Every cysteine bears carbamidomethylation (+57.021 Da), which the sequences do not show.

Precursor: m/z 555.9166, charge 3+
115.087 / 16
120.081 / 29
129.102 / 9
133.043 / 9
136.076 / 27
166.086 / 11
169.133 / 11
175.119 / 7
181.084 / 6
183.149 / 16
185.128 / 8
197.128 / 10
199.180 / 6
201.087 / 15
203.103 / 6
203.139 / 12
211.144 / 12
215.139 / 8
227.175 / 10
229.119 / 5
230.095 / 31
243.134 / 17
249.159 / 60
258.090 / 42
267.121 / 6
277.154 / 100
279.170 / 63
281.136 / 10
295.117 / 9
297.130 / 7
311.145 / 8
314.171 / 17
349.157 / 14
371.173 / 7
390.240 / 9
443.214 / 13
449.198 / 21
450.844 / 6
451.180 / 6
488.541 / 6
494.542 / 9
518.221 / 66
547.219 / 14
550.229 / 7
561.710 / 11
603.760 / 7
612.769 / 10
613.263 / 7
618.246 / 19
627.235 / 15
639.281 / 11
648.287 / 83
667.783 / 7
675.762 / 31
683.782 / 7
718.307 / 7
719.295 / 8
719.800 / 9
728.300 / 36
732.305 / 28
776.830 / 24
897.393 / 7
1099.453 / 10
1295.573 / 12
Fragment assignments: 203.139 -> y2; 897.393 -> y8; 1099.453 -> y10; 1295.573 -> y12; 518.221 -> y14+++; 211.144 -> b2; 371.173 -> b3; 185.128 -> y2-H2O; 314.171 -> y3-H2O; 183.149 -> a2; 133.043 -> immonium C(cam)
Best hit: LPCPVSDAEVEVELA plus a calcium ion in place of two protons (+37.947 Da), site not determined
Est. probability: 40%
Close rivals: none of these (prob. 60%)
Neutral mass: 1664.728 Da

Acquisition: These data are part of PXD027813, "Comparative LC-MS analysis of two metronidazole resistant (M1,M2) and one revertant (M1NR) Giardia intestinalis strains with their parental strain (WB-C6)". Origin (species): Giardia lamblia ATCC 50803. Conditions of this sample: material: trophozoite cells; medium: TYI-S-33; strain: WB-C6; genotype: parental, metronidazole sensitive. Proteolytic enzyme: trypsin. MS instrument: Q Exactive Plus | fragmentation: HCD.